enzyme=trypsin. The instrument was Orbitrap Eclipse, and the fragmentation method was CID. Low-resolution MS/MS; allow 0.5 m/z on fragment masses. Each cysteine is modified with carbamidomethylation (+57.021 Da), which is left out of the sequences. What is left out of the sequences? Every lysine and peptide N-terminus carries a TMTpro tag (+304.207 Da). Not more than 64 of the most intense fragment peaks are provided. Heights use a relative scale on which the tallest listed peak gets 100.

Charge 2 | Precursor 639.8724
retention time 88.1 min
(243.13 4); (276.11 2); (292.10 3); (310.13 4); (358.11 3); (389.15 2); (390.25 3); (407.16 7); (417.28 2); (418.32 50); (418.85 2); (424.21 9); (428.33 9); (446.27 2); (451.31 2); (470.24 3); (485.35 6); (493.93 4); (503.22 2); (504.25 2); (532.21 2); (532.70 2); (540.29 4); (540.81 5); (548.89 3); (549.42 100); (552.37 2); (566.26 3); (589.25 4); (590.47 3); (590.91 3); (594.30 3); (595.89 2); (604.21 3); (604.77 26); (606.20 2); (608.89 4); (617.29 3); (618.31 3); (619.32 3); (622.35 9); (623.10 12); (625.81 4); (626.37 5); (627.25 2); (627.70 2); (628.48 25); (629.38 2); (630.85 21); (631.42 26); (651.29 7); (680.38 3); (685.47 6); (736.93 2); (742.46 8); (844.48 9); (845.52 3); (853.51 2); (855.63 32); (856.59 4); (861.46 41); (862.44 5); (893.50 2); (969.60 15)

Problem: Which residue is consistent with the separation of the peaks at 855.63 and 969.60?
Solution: A residue mass of 114.04, that of asparagine (N), matches the observed gap of 113.97.

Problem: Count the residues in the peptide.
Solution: Peptide length = 9 residues.

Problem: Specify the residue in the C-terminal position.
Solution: It is tyrosine (Y).

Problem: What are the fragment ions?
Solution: 292.10 y(2)-H2O; 310.13 y(2); 390.25 a(1); 407.16 y(3)-NH3; 418.32 b(1); 424.21 y(3); 594.30 y(5); 628.48 b(3); 629.38 b(3) iso1; 630.85 precursor-H2O(2+); 651.29 y(6); 685.47 b(4); 742.46 b(5); 844.48 y(8)-NH3; 845.52 y(8)-NH3 iso1; 855.63 b(6); 856.59 b(6) iso1; 861.46 y(8); 862.44 y(8) iso1; 969.60 b(7)

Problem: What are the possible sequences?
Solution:
1. LPLGGLNQY - 99%

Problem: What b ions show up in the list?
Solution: b1, b3, b4, b5, b6 and b7.

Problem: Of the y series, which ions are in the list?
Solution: y2, y3, y5, y6 and y8.

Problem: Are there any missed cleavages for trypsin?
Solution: No.

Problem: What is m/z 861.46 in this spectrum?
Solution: The ion observed at m/z 861.46 is y(8). It represents the last 8 residues (PLGGLNQY), charge 1+.